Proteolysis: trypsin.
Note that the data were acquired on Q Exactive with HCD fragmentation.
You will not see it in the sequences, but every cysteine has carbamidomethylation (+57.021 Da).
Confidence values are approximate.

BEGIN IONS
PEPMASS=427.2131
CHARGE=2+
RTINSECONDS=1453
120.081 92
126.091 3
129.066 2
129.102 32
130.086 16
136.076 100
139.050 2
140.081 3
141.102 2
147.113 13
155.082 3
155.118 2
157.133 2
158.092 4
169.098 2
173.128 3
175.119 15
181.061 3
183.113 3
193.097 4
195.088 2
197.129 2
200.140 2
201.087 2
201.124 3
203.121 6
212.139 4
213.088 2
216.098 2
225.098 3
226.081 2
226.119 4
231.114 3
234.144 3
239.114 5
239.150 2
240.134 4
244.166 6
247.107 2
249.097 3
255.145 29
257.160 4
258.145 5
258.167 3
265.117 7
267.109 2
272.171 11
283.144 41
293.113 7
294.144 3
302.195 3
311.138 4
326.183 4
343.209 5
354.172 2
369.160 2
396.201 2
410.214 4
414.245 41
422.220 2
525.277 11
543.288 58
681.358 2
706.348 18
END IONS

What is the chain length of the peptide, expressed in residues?
7 residues.

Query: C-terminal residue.
R (arginine).

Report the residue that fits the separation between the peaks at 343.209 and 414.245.
Measured gap 71.036 versus residue mass 71.037: a match to alanine (A).

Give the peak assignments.
y1 at 175.12; y2 at 272.17; y3 at 343.21; y4 at 414.25; y5 at 543.29; y6 at 706.35; b2 at 311.14; y1-NH3 at 158.09; y2-NH3 at 255.15; y3-NH3 at 326.18; y5-H2O at 525.28; a2 at 283.14; int. AP-CO at 141.10; int. AP at 169.10; int. EA at 201.09; int. AAP at 240.13; int. YE-CO at 265.12; int. YE at 293.11; immonium F at 120.08; immonium Y at 136.08

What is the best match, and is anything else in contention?
FYEAAPR
Probability correct: 0.99

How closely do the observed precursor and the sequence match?
The theoretical m/z is 427.2138, which gives an error of -1.6 ppm.

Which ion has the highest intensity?
The identity of the m/z 136.076 peak is immonium Y: the immonium ion of tyrosine.